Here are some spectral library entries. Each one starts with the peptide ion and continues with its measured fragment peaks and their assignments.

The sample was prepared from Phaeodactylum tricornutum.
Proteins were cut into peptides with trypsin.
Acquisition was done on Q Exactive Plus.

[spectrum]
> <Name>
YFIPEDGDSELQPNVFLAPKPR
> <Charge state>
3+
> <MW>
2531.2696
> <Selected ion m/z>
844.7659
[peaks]
283.142   100 <a2>
311.138   76 <b2>
1138.671   62 <y10>
175.118   39 <y1>
828.507   36 <y7>
497.318   32 <y4>
568.354   28 <y5>
681.440   24 <y6>
1008.501   21
242.148   20 <LQ internal>
212.101   20 <PN internal>
730.251   19
514.177   19 <PEDGD internal>
1055.529   17
971.395   17
1263.659   15
813.926   15
311.171   14 <PNV internal>
801.440   14
185.127   13 <LA internal>
785.421   13
1267.734   13
199.106   12 <PE-CO internal>
233.163   12 <FI-CO internal>
215.137   12 <EL-CO internal>
201.122   12
227.101   11 <PE internal>
187.143   8
1061.603   8
874.421   7
258.144   7
570.335   7
342.127   7 <PED internal>
213.086   7
244.091   7
714.888   7
712.237   7
267.147   6
185.091   6
272.170   6 <y2>
1379.816   6 <y12>
1266.721   6 <y11>
243.131   6 <EL internal>
1148.630   6
1113.532   6
1250.697   6
261.157   6 <FI internal>
244.166   6
301.114   6
228.132   5
555.248   5
1391.697   5
229.116   5
183.148   5 <IP-CO internal>
714.265   5
187.071   5
244.129   5
200.139   5
279.095   5
197.127   5
873.416   5
207.111   5
1170.568   5 <b21-H2O++>
1141.660   5
932.440   5
1041.610   5 <y9>
927.577   5 <y8>
632.284   5
979.468   5
1158.601   5
760.332   5
486.285   5
199.070   5
860.357   5
1374.646   5
226.118   5 <QP internal>
340.185   4 <IPE internal>
569.833   4 <y10++>
211.143   4 <IP internal>
227.175   4
216.096   4
886.466   4
960.542   4
181.096   4
934.455   4
183.112   4
230.075   4
226.154   4 <PK internal>
329.144   4
1131.512   4
872.416   4
268.165   4
185.163   4
242.111   4
715.378   4
892.436   4
1056.500   4
741.334   4
768.396   4
926.387   4
Assignment confidence: 99%

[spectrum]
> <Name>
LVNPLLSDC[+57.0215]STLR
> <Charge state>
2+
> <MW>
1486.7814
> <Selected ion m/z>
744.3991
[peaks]
838.370   100 <y7>
1161.591   94 <y10>
185.164   81 <a2>
951.454   77 <y8>
120.081   66
726.363   63
213.159   59 <b2>
175.119   43 <y1>
183.149   39 <PL-CO internal>
136.076   38
129.102   37
211.144   33 <PL internal>
636.314   32 <y5>
1275.636   27 <y11>
327.202   26 <b3>
1064.542   23 <y9>
325.186   22 <NPL internal>
581.299   20 <y10++>
212.102   20 <NP internal>
244.110   19
216.113   19
751.339   18 <y6>
147.112   16
159.091   16
110.071   15
201.123   15 <LS internal>
132.081   14
143.117   14
199.180   13 <LL-CO internal>
308.160   12
187.086   12
214.118   11 <VN internal>
130.086   10
1245.511   10
130.065   9
896.398   9
141.102   9
127.086   9
438.271   9 <NPLL internal>
294.179   9
183.114   9 <LS-H2O internal>
207.113   8
324.227   8 <PLL internal>
1385.681   8
1130.490   8
242.150   8
158.092   8 <y1-NH3>
169.097   8
228.134   7
714.334   7
227.174   7 <LL internal>
279.096   7
219.149   7
226.119   7
155.081   7
157.133   7
339.165   7
1011.507   7
215.138   6 <TL internal>
781.365   6
185.128   6
249.123   6
1386.642   6
1043.464   6
424.254   6 <b4>
115.087   6
133.043   6 <immonium C(cam)>
186.124   6 <VN-CO internal>
898.432   6
214.158   6
171.076   6
235.107   5
187.144   5 <TL-CO internal>
173.129   5 <LS-CO internal>
200.139   5
401.164   5
523.285   5
286.139   5
227.102   5
177.102   5
200.102   5
266.150   5
520.310   5 <b5-NH3>
229.116   5
159.076   5
242.076   5
221.127   5
621.299   5
171.112   5
197.128   5 <TL-H2O internal>
359.132   5
476.283   5 <y4>
288.082   5
240.134   5
307.177   5
199.107   4
204.134   4
187.071   4
327.166   3
203.066   3 <SD internal>
Assignment confidence: 99%

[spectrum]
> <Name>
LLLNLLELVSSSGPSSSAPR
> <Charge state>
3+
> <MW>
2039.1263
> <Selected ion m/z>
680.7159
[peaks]
231.133   100
701.354   63 <y7>
758.378   50 <y8>
1019.474   38 <y11>
374.155   34
199.180   33 <a2>
1102.598   32
227.174   30 <b2>
173.128   24
845.407   24 <y9>
201.122   22
351.181   21 <y7++>
604.304   21 <y6>
809.514   19 <b7>
517.270   18 <y5>
874.496   18
259.128   17
932.443   17 <y10>
446.262   16
187.143   16
228.134   16 <LN internal>
341.218   16 <LLN internal>
175.118   15 <y1>
759.371   14
454.302   13 <b4>
792.489   13 <b7-NH3>
696.431   12
147.112   11
185.128   11
215.138   11 <LE-CO internal>
272.171   11 <y2>
922.597   10 <b8>
244.092   10
567.386   10 <b5>
987.574   10
229.118   9
246.181   6
430.238   6 <y4>
583.344   6
185.165   5 <LV-CO internal>
744.418   5
827.396   5 <y9-H2O>
183.149   5
559.342   5
646.361   5
342.202   5 <ELV internal>
145.060   5 <SG internal>
255.144   5 <y2-NH3>
243.133   5 <LE internal>
533.273   5
379.694   5 <y8++>
200.138   4 <LN-CO internal>
857.423   4
175.071   4 <SS internal>
905.556   4 <b8-NH3>
143.119   4
356.217   4 <LLE internal>
155.081   4 <GP internal>
141.065   4
532.276   4
226.082   4
786.437   4
759.473   4
728.378   4 <y15-H2O++>
1675.797   4
526.252   4
880.934   4
245.076   4
1118.537   4 <y12>
213.122   4
201.086   3
328.146   3
169.096   3 <AP internal>
212.102   3
550.358   3 <b5-NH3>
301.114   3
280.128   3
159.091   3
1263.660   3
204.133   3
413.170   3
214.081   3
261.159   3
657.349   3
764.495   3
743.413   3
429.237   3 <ELVS internal>
651.404   3
860.440   3
213.160   3 <LV internal>
258.143   3
283.136   3
491.280   3
185.092   3 <PS internal>
296.196   3
157.133   3
249.159   3
211.144   3
158.092   3 <y1-NH3>
362.972   3
Assignment confidence: 98%

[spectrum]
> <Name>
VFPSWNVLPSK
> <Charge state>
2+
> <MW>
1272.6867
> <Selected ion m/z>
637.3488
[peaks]
120.080   100 <immonium F>
129.102   57 <y1-H2O>
136.075   45
331.196   31 <y3>
175.118   30
219.148   30 <a2>
159.091   23 <immonium W>
502.276   22
101.071   20
171.148   19
143.117   19
147.112   18 <y1>
228.133   18
201.122   16
244.128   16
110.071   15
185.091   15
200.138   14
102.055   13
115.086   12
514.279   12 <y9++>
187.142   12
930.501   12 <y8>
183.148   11
207.112   11
173.128   11
1027.541   11
872.407   11
157.096   10
130.086   10 <y1-NH3>
171.112   10
584.281   9 <PSWNV internal>
444.279   9 <y4>
145.096   9
204.133   8
215.138   8
843.466   8 <y7>
199.179   8
199.143   8
234.144   8 <y2>
158.091   7
247.143   7 <b2>
197.127   7
183.112   7
155.081   7
169.133   7
242.150   6
753.484   6
327.201   6 <NVL internal>
112.087   4
272.123   4
233.164   4
251.641   4
617.363   4
130.064   4
141.101   4
159.078   4
476.030   4
697.357   4
669.362   4
185.164   4
717.369   4
213.086   4
211.143   4
313.186   3 <y3-H2O>
630.334   3
243.134   3
280.161   3
157.108   3
173.091   3
261.157   3
169.097   3
185.128   3
199.070   3
217.079   3
212.102   3
261.971   3
487.227   3 <SWNV internal>
199.106   3
129.065   3
249.158   3
227.175   3
543.350   3 <y5>
288.201   3
260.194   3
157.133   3
186.123   3
213.159   3
187.107   3
616.361   3
229.116   3
1002.584   3
244.164   3
116.070   3
227.101   3
244.091   3
88.040   3
268.164   3
446.261   3
298.172   3 <LPS internal>
Assignment confidence: 99%

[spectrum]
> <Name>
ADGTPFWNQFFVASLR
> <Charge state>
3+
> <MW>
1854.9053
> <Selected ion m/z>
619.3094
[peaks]
692.402   100 <y6>
446.268   79 <y4>
545.334   77 <y5>
175.117   53 <y1>
839.473   40 <y7>
159.090   32 <immonium W>
217.132   32 <PF-CO internal>
187.069   26 <b2>
245.125   24 <PF internal>
375.233   24 <y3>
159.075   19 <a2>
1081.570   18 <y9>
299.132   15
327.128   15 <b4-H2O>
141.062   15
673.304   15 <PFWNQ internal>
1267.648   14 <y10>
545.248   14 <PFWN internal>
130.064   13
219.148   13 <FV-CO internal>
431.201   12 <PFW internal>
136.074   12
656.282   11
244.090   11 <b3>
345.138   10 <b4>
281.121   10
201.122   10 <SL internal>
288.202   9 <y2>
131.080   6
228.095   6
571.247   6 <b6-H2O>
967.528   6 <y8>
305.159   6
562.272   6
158.091   6 <y1-NH3>
298.209   6
300.116   5
429.240   5 <y4-NH3>
295.141   5 <FF internal>
271.172   5 <y2-NH3>
129.101   5
256.089   5
247.142   4 <FV internal>
185.126   4
242.148   4
500.216   4
187.084   4
950.506   4 <y8-NH3>
675.382   4 <y6-NH3>
412.154   4
339.201   4
243.105   4 <NQ internal>
674.296   4
156.112   4
1064.552   4 <y9-NH3>
143.117   4 <VA-CO internal>
1434.953   4
132.076   3
267.146   3 <FF-CO internal>
394.208   3 <FFV internal>
418.244   3
757.322   3 <b7-H2O>
329.178   3
395.135   3
546.264   3
1250.630   3 <y10-NH3>
358.207   3 <y3-NH3>
226.082   3 <b3-H2O>
334.153   3 <FW internal>
229.091   3
309.115   3
427.185   3
240.131   3
170.059   3
215.139   3
171.112   3 <VA internal>
429.185   3 <WNQ internal>
625.816   3 <y10-NH3++>
233.162   3
602.357   3
396.889   3
133.085   2
147.111   2
1268.518   1
Assignment confidence: 99%

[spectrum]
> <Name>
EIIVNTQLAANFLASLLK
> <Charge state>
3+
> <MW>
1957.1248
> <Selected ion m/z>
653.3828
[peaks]
215.141   100 <a2>
644.431   39 <y6>
243.133   37 <b2>
905.534   35 <y8>
791.496   29 <y7>
977.583   27 <y9 iso1>
976.587   26 <y9>
780.422   24 <b7-H2O>
254.148   23
531.351   23 <y5>
197.128   22
1047.604   22 <y10>
199.180   21
356.219   21 <b3>
147.112   21 <y1>
1137.933   21
460.311   19 <y4>
684.830   19
855.432   19
455.282   18 <b4>
139.668   17
165.124   17
158.784   14
Assignment confidence: 99%